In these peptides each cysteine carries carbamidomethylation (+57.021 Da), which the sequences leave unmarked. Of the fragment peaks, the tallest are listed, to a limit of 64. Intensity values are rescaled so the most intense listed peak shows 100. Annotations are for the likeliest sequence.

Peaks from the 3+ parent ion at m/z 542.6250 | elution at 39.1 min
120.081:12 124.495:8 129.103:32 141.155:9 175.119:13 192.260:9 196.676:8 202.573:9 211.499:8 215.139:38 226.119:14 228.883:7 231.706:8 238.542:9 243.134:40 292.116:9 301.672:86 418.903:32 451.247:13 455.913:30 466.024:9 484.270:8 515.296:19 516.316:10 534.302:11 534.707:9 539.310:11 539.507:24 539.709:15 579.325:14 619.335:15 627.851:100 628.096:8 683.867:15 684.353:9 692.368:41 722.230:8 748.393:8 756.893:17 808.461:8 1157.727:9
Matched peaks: 627.851 (y11^2+); 301.672 (y5^2+); 692.368 (y12^2+); 243.134 (b2); 215.139 (a2); 418.903 (y11^3+); 515.296 (y9^2+); 756.893 (y13^2+); 619.335 (y11-17^2+); 226.119 (internal PQ); 579.325 (y10^2+); 175.119 (y1); 451.247 (y8^2+)
Best candidate: LEEPQKALDERAAR (0.99)
PTMs: none | Elemental formula: C68H116N22O24 | Theoretical neutral mass: 1624.8533 Da | Intensity explained: 58% | Bonds covered: 8 of 13 | Protein match: Fatty acid synthase (LOC113498344, A0A7E5W0P0) | Protein's organism: Trichoplusia ni | Observed mass: 1624.853 Da | Cleavage: one end was not made by the enzyme | Stretches of unproven order: A7-D9, E10-A13

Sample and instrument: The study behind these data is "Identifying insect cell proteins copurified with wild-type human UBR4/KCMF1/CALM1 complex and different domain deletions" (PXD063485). Sample species: Trichoplusia ni. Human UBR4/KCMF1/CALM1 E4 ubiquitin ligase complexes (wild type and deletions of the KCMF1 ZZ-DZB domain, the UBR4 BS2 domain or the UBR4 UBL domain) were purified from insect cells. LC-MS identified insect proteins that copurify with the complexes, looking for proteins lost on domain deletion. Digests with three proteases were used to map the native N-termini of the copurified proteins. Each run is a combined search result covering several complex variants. Recorded for this sample: strain: High Five cells; material: purified recombinant human UBR4/KCMF1/CALM1 complex with copurified insect proteins; extract: HisTrap affinity and size-exclusion purification. The sample was digested using Asp-N. Fragmentation: HCD; instrument: Orbitrap Exploris 480.